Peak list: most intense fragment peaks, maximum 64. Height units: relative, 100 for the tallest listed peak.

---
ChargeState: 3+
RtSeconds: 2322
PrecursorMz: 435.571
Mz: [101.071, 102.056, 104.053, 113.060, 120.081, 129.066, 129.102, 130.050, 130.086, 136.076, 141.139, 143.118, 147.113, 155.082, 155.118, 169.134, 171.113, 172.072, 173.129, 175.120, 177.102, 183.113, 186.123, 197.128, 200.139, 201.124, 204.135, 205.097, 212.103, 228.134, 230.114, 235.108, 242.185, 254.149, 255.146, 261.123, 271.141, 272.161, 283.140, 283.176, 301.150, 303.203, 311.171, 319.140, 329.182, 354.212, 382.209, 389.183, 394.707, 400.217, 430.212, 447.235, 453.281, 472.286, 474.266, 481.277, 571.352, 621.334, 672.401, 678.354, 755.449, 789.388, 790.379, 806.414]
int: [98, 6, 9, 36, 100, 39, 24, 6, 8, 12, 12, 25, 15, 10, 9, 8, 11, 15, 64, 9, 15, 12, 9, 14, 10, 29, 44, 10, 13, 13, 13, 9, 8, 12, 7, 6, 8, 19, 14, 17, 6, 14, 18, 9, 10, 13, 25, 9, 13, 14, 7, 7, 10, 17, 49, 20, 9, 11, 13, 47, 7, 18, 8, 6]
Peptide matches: {"GATVAVQGFGNVGK": 0.99}
Mods: none | Theoretical neutral mass: 1303.6884 Da | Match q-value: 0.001 | Order not fixed by the main ion series: G1-A2, G10-N11
Annotated peaks:
* 147.113 = y1
* 204.135 = y2
* 303.203 = y3
* 474.266 = y5
* 621.334 = y6
* 311.171 = y6²⁺
* 678.354 = y7
* 806.414 = y8
* 129.066 = b2
* 230.114 = b3
* 329.182 = b4
* 400.217 = b5
* 129.102 = y1-H2O
* 130.086 = y1-NH3
* 186.123 = y2-H2O
* 789.388 = y8-NH3
* 212.103 = b3-H2O
* 382.209 = b5-H2O
* 481.277 = b6-H2O
* 101.071 = a2
* 143.118 = int VA-CO
* 171.113 = int VA
* 172.072 = int GN
* 173.129 = int TV-CO
* 177.102 = int GF-CO
* 183.113 = int TV-H2O
* 200.139 = int VQ-CO
* 201.124 = int TV
* 205.097 = int GF
* 228.134 = int VQ
* 254.149 = int ATV-H2O
* 271.141 = int GNV
* 272.161 = int ATV
* 319.140 = int FGN
* 120.081 = F immonium

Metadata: Proteolytic enzyme: trypsin. How were the spectra acquired? On Q Exactive HF, using HCD.